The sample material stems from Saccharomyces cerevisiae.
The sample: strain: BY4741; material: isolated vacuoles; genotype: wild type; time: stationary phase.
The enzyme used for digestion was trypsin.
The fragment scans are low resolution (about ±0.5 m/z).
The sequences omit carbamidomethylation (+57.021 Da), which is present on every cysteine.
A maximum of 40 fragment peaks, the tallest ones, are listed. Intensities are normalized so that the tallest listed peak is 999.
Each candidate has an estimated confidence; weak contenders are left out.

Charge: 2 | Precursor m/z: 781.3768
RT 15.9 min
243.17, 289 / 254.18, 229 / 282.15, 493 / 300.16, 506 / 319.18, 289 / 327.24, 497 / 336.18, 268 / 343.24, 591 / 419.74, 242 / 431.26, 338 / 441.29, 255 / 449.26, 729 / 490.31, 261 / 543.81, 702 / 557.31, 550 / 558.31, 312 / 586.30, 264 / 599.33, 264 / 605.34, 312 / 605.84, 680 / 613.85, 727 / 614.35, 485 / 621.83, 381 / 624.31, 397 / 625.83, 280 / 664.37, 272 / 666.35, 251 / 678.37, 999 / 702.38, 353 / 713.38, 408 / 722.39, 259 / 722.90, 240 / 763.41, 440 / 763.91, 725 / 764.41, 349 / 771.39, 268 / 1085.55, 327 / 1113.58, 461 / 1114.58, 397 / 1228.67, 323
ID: GTIAFDTHGNVIEST 0.99
Mods: none; Formula: C67H104N18O25; Precursor error: -1.9 ppm; Share of listed intensity explained: 33%; Bond coverage: 6 of 14; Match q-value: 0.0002; Protein's organism: Saccharomyces cerevisiae; Observed mass: 1560.739 Da
Fragment matches:
449.26  y4
613.85  b12 2+
343.24  b4
557.31  b11 2+
1113.58  b11
1114.58  b11 isotope
702.38  y13 2+
605.34  b6
319.18  y3-NH3
336.18  y3
490.31  b5
419.74  y8-H2O 2+
254.18  b3-H2O